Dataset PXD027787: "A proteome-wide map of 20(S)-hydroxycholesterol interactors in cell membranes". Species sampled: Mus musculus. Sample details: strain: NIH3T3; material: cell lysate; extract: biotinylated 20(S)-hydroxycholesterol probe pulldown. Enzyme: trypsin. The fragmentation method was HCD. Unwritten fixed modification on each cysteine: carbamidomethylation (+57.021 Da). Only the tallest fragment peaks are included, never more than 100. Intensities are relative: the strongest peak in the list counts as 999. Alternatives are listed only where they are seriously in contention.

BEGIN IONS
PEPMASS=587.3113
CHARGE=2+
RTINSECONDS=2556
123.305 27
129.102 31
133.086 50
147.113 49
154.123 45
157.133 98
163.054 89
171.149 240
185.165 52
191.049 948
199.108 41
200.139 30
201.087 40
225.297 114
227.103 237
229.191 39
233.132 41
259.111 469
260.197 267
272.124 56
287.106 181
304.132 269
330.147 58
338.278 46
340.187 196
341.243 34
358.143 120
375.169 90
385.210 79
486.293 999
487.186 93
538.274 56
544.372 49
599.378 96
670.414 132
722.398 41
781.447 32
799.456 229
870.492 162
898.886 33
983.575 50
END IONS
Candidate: [Carbamyl]-M[Oxidation]IAEAIPELK
Estimated probability: 0.90
Formula: C51H88N12O17S
Mass error: -2.6 ppm
Intensity explained: 68%
Organism: Mus musculus
Observed mass: 1172.608 Da
Order taken from the database: P7-E8
Explained peaks: {"y1-H2O": 129.102, "y1": 147.113, "a1": 163.054, "b1": 191.049, "int PE-CO": 199.108, "int AE": 201.087, "int PE": 227.103, "y2": 260.197, "int AEA": 272.124, "b2": 304.132, "int IPE": 340.187, "b3": 375.169, "int IAEA": 385.210, "y4": 486.293, "y5": 599.378, "y6": 670.414, "y7-H2O": 781.447, "y7": 799.456, "y8": 870.492, "y9": 983.575}